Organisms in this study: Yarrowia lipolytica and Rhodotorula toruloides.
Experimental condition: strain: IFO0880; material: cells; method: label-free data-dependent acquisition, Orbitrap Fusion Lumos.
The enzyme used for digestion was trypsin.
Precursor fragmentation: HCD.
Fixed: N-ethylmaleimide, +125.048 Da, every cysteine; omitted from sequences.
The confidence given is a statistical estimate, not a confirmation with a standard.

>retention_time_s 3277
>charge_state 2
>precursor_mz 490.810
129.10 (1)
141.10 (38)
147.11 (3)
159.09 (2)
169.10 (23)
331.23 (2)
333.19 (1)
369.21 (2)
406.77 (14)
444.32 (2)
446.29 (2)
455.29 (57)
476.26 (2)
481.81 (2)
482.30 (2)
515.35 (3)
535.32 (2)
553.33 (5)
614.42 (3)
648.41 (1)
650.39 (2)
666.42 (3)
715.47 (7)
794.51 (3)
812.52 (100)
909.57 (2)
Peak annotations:
147.11 y(1) +K
331.23 y(3) +AL
444.32 y(4) +L
515.35 y(5) +A
614.42 y(6) +V
715.47 y(7) +T
812.52 y(8) +P
406.77 y(8)++
909.57 y(9) +P
455.29 y(9)++
169.10 b(2) +AP
650.39 b(7)
129.10 y(1)-H2O
794.51 y(8)-H2O
446.29 y(9)-H2O++
141.10 a(2)
481.81 precursor-H2O++
482.30 precursor-NH3++
369.21 PTVA internal
553.33 PTVALA internal
ID: APPTVALALK, near certain
Modifications: none; Calculated monoisotopic mass: 979.6066 Da; Matched intensity: 96%; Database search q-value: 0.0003; Order not fixed by the main ion series: A8-L9